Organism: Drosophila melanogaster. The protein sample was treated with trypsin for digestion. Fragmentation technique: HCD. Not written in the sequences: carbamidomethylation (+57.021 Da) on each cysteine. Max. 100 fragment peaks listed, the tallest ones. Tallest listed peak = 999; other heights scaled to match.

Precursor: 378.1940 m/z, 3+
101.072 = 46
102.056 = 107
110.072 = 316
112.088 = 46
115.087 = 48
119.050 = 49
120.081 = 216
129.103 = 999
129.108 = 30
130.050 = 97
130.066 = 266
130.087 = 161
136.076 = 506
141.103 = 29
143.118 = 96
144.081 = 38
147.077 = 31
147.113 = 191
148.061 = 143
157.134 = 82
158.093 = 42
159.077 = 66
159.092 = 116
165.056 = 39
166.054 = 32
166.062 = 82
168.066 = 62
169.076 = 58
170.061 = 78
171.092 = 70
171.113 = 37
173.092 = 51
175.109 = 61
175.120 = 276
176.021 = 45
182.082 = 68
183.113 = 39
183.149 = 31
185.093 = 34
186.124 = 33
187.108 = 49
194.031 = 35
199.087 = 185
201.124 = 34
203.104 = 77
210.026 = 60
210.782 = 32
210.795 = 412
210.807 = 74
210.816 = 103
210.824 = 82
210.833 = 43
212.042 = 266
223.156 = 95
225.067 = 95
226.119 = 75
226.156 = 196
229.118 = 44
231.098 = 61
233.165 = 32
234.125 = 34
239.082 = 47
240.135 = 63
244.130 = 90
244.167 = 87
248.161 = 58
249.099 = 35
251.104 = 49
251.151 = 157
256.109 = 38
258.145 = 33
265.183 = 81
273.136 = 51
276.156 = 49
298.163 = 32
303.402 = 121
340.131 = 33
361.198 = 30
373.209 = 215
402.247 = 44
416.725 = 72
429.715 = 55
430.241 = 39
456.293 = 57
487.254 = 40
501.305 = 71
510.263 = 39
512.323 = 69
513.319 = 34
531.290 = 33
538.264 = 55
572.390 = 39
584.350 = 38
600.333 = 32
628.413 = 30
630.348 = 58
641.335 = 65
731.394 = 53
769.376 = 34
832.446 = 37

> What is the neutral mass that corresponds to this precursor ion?
The calculation (m/z − 1.00728) × 3 returns 1131.560 Da.

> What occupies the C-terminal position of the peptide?
It is glutamate (E).

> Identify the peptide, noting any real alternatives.
- NWTTEKPKE [0.99]

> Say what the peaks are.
{"Imm-E": 102.056, "y1-H2O+": 130.050, "y1+": 148.061, "Imm-W": 159.092, "y3++": 187.108, "y2-H2O+": 258.145, "a2+": 273.136, "y2+": 276.156, "y3+": 373.209, "y7++": 416.725, "y4+": 501.305, "y5+": 630.348, "y6+": 731.394, "y7+": 832.446}

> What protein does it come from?
NADH dehydrogenase [ubiquinone] 1 alpha subcomplex subunit 11 (ND-B14.7, Q7JYH3), residues 162 to 170.

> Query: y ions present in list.
y1, y2, y3, y4, y5, y6 and y7.

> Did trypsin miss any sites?
Cleavage was missed after K8, for a total of 1.

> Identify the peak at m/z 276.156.
Ion: y2+. m/z: 276.156. Corresponds to the last 2 residues (KE), charge 1+.